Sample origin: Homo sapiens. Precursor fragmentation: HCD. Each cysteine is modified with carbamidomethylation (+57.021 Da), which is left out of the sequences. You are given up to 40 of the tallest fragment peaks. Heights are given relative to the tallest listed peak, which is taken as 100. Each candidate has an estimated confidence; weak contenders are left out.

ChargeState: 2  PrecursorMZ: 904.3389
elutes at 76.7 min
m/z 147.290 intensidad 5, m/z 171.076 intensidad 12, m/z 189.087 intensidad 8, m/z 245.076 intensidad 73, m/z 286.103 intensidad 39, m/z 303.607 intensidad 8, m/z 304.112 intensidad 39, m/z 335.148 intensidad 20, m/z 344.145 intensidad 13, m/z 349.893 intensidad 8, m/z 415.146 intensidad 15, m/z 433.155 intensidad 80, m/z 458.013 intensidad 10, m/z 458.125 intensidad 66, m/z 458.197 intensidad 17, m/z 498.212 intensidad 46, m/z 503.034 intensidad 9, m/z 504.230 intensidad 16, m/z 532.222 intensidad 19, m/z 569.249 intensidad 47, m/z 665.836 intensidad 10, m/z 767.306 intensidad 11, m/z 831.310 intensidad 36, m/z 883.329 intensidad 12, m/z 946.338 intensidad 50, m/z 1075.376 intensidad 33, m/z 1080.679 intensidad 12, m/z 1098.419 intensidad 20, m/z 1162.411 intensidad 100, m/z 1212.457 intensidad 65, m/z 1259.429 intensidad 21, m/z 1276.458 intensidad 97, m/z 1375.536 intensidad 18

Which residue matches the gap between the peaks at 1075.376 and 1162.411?
A difference of 87.035 is observed; it matches serine (S), residue mass 87.032.

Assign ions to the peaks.
335.148 (y2+), 498.212 (y3+), 569.249 (y4+), 831.310 (y6+), 946.338 (y7+), 1075.376 (y8+), 1162.411 (y9+), 1276.458 (y10+), 1375.536 (y11+), 189.087 (b2+), 304.112 (b3+), 433.155 (b4+), 532.222 (b5+), 1098.419 (y9-CH4SO+), 1212.457 (y10-CH4SO+), 1259.429 (y10-NH3+), 171.076 (b2-H2O+), 286.103 (b3-H2O+), 415.146 (b4-H2O+), 504.230 (a5+), 245.076 (int(DE)), 344.145 (int(DEV))

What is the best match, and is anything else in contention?
STDEVNSEDM(+15.99)DAYCR - 0.99

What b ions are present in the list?
b2, b3, b4 and b5.

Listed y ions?
y2, y3, y4, y6, y7, y8, y9, y10 and y11.